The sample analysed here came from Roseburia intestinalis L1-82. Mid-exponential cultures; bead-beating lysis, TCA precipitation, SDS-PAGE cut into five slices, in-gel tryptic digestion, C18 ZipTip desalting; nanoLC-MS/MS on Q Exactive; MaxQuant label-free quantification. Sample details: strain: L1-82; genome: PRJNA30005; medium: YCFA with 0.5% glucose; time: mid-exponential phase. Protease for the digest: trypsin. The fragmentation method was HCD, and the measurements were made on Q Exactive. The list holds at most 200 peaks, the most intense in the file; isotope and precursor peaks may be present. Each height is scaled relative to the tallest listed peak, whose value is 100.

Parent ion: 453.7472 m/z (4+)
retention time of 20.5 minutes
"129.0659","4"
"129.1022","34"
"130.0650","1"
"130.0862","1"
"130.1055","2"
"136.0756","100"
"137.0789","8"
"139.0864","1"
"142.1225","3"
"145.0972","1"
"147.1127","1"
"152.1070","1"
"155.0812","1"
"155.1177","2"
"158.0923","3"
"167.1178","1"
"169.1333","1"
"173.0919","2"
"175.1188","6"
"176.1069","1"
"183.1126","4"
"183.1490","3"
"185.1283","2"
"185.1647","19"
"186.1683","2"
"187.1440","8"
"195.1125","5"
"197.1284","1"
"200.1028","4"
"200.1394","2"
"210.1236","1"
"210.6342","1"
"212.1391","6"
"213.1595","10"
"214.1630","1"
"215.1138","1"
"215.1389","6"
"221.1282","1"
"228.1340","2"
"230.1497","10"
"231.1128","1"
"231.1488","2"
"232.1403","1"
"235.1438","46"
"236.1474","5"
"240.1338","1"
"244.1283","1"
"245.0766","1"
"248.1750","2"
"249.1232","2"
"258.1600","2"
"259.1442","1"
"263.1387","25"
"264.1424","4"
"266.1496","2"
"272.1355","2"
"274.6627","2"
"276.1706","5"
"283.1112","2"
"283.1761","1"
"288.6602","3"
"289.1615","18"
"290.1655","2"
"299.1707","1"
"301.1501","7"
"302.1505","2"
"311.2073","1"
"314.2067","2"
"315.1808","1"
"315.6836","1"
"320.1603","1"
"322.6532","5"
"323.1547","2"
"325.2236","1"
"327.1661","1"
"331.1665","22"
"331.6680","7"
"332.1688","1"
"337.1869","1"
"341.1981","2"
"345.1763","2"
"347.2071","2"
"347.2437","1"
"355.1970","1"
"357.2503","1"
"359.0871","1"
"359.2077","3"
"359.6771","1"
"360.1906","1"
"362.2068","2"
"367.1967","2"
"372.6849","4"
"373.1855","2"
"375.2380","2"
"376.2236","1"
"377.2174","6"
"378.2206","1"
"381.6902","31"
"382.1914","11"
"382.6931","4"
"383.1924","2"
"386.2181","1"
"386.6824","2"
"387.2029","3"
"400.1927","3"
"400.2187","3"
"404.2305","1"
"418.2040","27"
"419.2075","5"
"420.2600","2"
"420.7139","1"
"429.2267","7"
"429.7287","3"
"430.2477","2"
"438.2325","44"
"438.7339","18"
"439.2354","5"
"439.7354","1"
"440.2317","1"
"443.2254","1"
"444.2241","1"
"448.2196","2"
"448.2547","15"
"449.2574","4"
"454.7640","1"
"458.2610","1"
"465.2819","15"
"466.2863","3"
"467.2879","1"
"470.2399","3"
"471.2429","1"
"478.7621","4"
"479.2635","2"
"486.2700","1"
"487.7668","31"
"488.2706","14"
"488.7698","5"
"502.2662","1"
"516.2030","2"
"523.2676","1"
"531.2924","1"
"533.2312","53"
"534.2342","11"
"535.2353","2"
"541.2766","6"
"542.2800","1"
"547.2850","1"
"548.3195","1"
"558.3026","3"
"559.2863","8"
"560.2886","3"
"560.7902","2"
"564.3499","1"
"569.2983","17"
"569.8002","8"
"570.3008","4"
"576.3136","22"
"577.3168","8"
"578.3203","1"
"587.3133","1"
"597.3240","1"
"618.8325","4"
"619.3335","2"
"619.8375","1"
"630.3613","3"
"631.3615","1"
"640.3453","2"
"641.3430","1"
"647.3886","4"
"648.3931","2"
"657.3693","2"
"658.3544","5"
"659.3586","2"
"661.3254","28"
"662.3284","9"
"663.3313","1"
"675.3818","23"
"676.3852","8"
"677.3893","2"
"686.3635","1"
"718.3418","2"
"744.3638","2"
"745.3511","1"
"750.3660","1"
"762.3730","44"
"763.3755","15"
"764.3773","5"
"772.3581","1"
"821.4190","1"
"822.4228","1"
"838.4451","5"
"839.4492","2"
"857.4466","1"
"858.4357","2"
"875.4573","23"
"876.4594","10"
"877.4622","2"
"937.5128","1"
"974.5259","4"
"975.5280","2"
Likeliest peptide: KFTAQVYVLTKDEGGR, confident, 99%
Elemental formula: C81H130N22O25
Calculated monoisotopic mass: 1810.9577 Da
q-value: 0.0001
Protein: Elongation factor Tu (tuf, C7GG86)
Protein's organism: Roseburia intestinalis
Neutral mass: 1810.960 Da
Order not shown by the fragments: K1-F2
Identified fragments: 136.08 immonium Y, 137.08 immonium Y+i, 145.10 internal TA-CO, 155.08 internal TA-H2O, 158.09 y1-NH3, 173.09 internal TA, 175.12 y1, 185.16 internal VL-CO, 186.17 internal VL-CO+i, 187.14 internal LT-CO, 197.13 internal LT-H2O, 200.10 internal AQ, 200.14 internal QV-CO, 212.14 internal TK-H2O, 213.16 internal VL, 214.16 internal VL+i, 215.11 y2-NH3, 215.14 internal LT, 221.13 internal FT-CO, 228.13 internal QV, 230.15 internal TK, 231.11 internal FT-H2O, 232.14 y2, 235.14 internal VY-CO, 236.15 internal VY-CO+i, 244.13 internal KD, 245.08 internal DE, 248.18 a2, 249.12 internal FT, 258.16 b2-H2O, 259.14 b2-NH3, 263.14 internal VY, 264.14 internal VY+i, 272.14 y3-NH3, 276.17 b2, 288.66 b5^2, 289.16 y3, 290.17 y3+i, 299.17 internal AQV, 301.15 internal TAQ, 302.15 internal FTA-H2O, 314.21 internal VLT, 320.16 internal FTA, 322.65 y6-NH3^2, 323.15 y6-NH3^2+i, 327.17 internal TKD-H2O, 331.17 y6^2, 331.67 y6^2+i, 332.17 y6^2+2i, 345.18 internal TKD, 359.21 b3-H2O, 360.19 b3-NH3, 362.21 internal VYV, 372.68 y7-H2O^2, 373.19 y7-H2O^2+i, 376.22 internal YVL, 377.22 b3, 378.22 b3+i, 381.69 y7^2, 382.19 y7^2+i, 382.69 y7^2+2i, 383.19 y7^2+3i, 400.19 y4-H2O, 400.22 internal TAQV, 418.20 y4, 419.21 y4+i, 420.26 a4, 429.23 y8-H2O^2, 429.73 y8-H2O^2+i, 430.25 b4-H2O, 438.23 y8^2, 438.73 y8^2+i, 439.24 y8^2+2i, 439.74 y8^2+3i, 448.22 internal FTAQ, 448.25 b4, 449.26 b4+i, 458.26 internal LTKD, 478.76 y9-H2O^2, 479.26 y9-H2O^2+i, 487.77 y9^2, 488.27 y9^2+i, 488.77 y9^2+2i, 516.20 y5-NH3, 533.23 y5, 534.23 y5+i, 535.24 y5+2i, 548.32 a5, 558.30 b5-H2O, 559.29 b5-NH3, 560.29 b5-NH3+i, 569.30 y10^2, 569.80 y10^2+i, 570.30 y10^2+2i, 576.31 b5, 577.32 b5+i, 578.32 b5+2i, 618.83 y11^2, 619.33 y11^2+i, 619.84 y11^2+2i, 647.39 a6, 648.39 a6+i, 657.37 b6-H2O, 658.35 b6-NH3, 659.36 b6-NH3+i, 661.33 y6, 662.33 y6+i, 663.33 y6+2i, 675.38 b6, 676.39 b6+i, 677.39 b6+2i, 744.36 y7-H2O, 745.35 y7-NH3, 762.37 y7, 763.38 y7+i, 764.38 y7+2i, 821.42 b7-NH3, 822.42 b7-NH3+i, 838.45 b7, 839.45 b7+i, 857.45 y8-H2O, 858.44 y8-NH3, 875.46 y8, 876.46 y8+i, 877.46 y8+2i, 937.51 b8, 974.53 y9, 975.53 y9+i